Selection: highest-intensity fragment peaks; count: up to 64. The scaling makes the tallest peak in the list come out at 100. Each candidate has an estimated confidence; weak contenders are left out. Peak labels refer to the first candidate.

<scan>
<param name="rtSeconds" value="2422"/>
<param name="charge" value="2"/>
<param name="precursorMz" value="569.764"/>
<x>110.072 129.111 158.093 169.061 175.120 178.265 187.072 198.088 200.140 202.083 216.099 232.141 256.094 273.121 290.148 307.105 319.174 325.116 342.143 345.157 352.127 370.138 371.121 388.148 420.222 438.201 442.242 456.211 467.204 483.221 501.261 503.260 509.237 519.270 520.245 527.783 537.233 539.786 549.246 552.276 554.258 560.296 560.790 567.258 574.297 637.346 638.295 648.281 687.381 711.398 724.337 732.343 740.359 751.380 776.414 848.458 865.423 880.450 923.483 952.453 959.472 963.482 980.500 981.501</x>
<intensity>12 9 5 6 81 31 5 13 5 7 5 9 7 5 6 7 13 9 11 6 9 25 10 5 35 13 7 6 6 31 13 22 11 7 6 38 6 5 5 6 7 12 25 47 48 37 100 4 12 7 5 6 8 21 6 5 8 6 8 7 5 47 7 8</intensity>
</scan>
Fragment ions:
y1-NH3 158.09
b2-H2O 169.06
y1 175.12
b2 187.07
int SN 202.08
y2 232.14
b3-H2O 256.09
y3 319.17
b4-H2O 370.14
b4-NH3 371.12
b4 388.15
y4 420.22
b5-H2O 483.22
y5-CH4SO 503.26
y5-H2O 549.25
b6-H2O 554.26
y5 567.26
y6-CH4SO 574.30
y6 638.30
y7-CH4SO 687.38
y7 751.38
y8 865.42
y9 952.45
Assignment: EGSNLAM(ox)TSGR
Confidence: confident, 99%
Modifications: oxidation on M7; Calculated mass: 1137.5084 Da; Explained intensity: 54%; Cleavages seen: 9 of 10; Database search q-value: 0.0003; Protein: Protein FixC (RHE_PD00226, Q8KLB7); Residues: 316-326; Neutral mass: 1137.513 Da; Order not shown by the fragments: E1-G2

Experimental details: The sample material stems from Rhizobium etli CFN 42. The digestion used trypsin. MS2 spectra: HCD, acquired on LTQ.